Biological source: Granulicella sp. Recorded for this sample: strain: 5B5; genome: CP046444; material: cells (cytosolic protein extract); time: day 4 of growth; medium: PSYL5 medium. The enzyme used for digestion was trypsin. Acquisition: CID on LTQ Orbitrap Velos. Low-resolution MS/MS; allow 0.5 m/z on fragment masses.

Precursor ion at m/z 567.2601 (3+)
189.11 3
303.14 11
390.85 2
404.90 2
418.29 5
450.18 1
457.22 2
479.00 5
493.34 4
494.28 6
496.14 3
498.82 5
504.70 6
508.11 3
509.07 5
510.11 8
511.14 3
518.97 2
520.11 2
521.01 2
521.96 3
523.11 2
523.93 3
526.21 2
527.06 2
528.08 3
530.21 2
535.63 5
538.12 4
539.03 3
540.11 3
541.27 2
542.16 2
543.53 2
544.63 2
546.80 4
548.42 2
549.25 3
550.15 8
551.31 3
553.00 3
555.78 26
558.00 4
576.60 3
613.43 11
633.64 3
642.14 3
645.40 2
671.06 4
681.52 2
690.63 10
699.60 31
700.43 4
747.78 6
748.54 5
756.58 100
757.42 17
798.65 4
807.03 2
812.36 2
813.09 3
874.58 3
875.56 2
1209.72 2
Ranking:
  STNGDTHLGGDNLDQR (99%)
PTMs: none; Precursor mass error: +1.6 ppm; Share of listed intensity explained: 48%; Backbone bonds with an ion: 7 of 15; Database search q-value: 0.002
Annotation: 189.11 [b2+] | 303.14 [y2+ or b3+] | 418.29 [y3+] | 494.28 [y9++] | 613.43 [y11++] | 645.40 [y5+] | 671.06 [y12++] | 690.63 [y13-H2O++ or b14-H2O++] | 699.60 [y13++ or b14++] | 756.58 [y14++] | 874.58 [y8+] | 875.56 [y8+ isotope]